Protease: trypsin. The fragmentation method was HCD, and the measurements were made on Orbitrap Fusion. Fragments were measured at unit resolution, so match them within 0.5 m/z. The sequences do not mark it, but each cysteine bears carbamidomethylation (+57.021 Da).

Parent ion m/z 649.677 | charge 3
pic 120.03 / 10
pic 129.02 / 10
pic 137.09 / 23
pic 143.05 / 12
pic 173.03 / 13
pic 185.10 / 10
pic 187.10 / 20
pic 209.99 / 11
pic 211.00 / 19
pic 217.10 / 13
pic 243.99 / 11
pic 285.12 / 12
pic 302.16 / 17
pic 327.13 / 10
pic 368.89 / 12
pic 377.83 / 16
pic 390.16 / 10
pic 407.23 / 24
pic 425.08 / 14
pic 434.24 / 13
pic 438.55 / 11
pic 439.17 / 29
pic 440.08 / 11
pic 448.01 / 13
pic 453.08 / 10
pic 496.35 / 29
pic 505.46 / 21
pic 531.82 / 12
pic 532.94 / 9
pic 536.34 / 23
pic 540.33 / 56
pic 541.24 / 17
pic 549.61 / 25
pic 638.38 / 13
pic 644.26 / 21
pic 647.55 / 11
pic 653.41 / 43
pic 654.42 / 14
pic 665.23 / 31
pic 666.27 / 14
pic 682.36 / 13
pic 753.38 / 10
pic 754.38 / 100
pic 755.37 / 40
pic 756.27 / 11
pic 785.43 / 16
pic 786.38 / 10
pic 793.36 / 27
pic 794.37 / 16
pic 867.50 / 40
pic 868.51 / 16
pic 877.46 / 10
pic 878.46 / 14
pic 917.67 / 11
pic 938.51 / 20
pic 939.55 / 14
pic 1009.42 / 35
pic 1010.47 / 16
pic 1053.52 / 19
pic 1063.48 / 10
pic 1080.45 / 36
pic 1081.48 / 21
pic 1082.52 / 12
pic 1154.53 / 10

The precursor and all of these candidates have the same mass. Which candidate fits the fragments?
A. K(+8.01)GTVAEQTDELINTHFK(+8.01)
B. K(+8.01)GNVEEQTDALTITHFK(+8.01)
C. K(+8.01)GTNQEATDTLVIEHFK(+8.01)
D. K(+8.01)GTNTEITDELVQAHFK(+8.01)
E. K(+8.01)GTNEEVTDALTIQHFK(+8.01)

B (K(+8.01)GNVEEQTDALTITHFK(+8.01)). The b and y ions that match come to 10 for A, 22 for B, 7 for C, 8 for D and 10 for E.

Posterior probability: 0.99
Identified fragments: 302.16: y2+, 439.17: y3+, 540.33: y4+, 653.41: y5+, 327.13: y5++, 754.38: y6+, 377.83: y6++, 867.50: y7+, 434.24: y7++, 938.51: y8+, 1053.52: y9+, 1154.53: y10+, 877.46: y15++, 407.23: b4+, 536.34: b5+, 665.23: b6+, 793.36: b7+, 448.01: b8++, 1009.42: b9+, 505.46: b9++, 1080.45: b10+, 137.09: y1-H2O+, 285.12: y2-NH3+, 390.16: b4-NH3+, 496.35: b9-H2O++, 531.82: b10-H2O++, 120.03: imm(F), 440.08: y3+ M+1, 541.24: y4+ M+1, 654.42: y5+ M+1, 666.27: b6+ M+1, 755.37: y6+ M+1, 794.37: b7+ M+1, 868.51: y7+ M+1, 939.55: y8+ M+1, 1010.47: b9+ M+1, 1081.48: b10+ M+1